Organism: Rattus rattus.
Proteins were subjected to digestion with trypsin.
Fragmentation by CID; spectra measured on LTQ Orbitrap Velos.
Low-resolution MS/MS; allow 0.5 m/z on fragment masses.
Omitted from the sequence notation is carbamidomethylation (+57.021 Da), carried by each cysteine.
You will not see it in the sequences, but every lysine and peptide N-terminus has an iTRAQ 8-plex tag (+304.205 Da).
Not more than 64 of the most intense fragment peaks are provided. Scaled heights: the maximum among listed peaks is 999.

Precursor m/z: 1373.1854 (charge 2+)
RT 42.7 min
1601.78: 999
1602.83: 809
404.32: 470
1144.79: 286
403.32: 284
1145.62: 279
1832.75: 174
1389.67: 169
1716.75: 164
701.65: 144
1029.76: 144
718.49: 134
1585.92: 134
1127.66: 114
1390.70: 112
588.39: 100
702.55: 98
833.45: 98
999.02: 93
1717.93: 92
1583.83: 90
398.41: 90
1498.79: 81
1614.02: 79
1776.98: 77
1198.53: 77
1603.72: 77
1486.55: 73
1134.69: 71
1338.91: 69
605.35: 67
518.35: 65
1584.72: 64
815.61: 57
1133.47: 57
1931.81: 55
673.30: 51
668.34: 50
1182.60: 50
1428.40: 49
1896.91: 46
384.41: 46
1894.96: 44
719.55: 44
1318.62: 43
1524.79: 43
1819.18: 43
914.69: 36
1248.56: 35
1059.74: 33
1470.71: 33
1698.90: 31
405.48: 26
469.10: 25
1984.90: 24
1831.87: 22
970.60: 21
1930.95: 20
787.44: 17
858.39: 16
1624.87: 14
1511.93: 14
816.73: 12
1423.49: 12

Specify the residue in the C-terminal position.
Arginine, R.

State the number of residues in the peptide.
The peptide has 22 residues.

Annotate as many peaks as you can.
- y3, 403.32
- b1, 404.32
- b1 M+1, 405.48
- y4, 518.35
- b3, 588.39
- y5, 605.35
- b4, 701.65
- y6, 718.49
- y6 M+1, 719.55
- b5, 815.61
- b5 M+1, 816.73
- y7, 833.45
- b6, 914.69
- y8, 970.60
- b7, 1029.76
- b8-NH3, 1127.66
- y9, 1133.47
- b8, 1144.79
- y11, 1318.62
- b10-H2O, 1338.91
- y12, 1389.67
- y12 M+1, 1390.70
- b12, 1498.79
- y14-H2O, 1583.83
- y14, 1601.78
- y14 M+1, 1602.83
- y15-H2O, 1698.90
- y15, 1716.75
- y15 M+1, 1717.93
- y16, 1831.87
- b15-H2O, 1894.96
- y17, 1930.95

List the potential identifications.
VIAINVDDPDAANYHDISDVER
Chance of being right: 0.99